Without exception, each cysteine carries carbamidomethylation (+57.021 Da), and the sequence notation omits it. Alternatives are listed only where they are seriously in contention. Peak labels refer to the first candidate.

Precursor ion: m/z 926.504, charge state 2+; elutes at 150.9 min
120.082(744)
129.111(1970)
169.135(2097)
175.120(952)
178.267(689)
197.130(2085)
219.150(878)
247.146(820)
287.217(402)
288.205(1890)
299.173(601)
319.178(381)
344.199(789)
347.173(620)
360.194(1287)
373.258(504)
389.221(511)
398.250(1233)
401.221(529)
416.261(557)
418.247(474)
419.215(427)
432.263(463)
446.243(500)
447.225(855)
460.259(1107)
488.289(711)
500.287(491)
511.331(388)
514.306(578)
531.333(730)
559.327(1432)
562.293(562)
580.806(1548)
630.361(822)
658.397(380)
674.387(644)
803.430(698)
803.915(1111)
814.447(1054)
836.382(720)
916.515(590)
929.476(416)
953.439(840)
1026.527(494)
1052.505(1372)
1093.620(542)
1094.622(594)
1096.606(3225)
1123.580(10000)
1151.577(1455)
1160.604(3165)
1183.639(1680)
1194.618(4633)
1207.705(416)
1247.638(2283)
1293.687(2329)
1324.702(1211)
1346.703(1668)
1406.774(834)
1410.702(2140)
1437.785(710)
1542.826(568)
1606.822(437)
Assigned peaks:
y1 175.120
y2 288.205
y4 500.287
y7 814.447
y8 929.476
y9 1026.527
y10 1123.580
y10(2+) 562.293
y11 1194.618
y12 1293.687
y13 1406.774
b4 299.173
b5 446.243
b6 559.327
b7 658.397
a5 418.247
a6 531.333
int. AGAF 347.173
int. GAFL 389.221
imm. F 120.082
Rank 1: VAGAFLVAPPDVTNPDIR
Match confidence: high, 99%
PTMs: none
Formula: C84H134N22O25
Theoretical neutral mass: 1850.9890 Da
Intensity explained: 39%
Bonds covered: 11 of 17
Protein match: Hypothetical conserved protein (RHE_CH02276, Q2K7Y0)
Location: 87-104
Organism: Rhizobium etli
Measured neutral mass: 1850.993 Da
Stretches of unproven order: V1-A4, V12-N14, P15-D16

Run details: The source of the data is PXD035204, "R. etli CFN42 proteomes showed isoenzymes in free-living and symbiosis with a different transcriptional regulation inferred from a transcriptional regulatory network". organism=Rhizobium etli CFN 42. Digestion was done with trypsin. Instrument used: LTQ. Fragmentation used: HCD.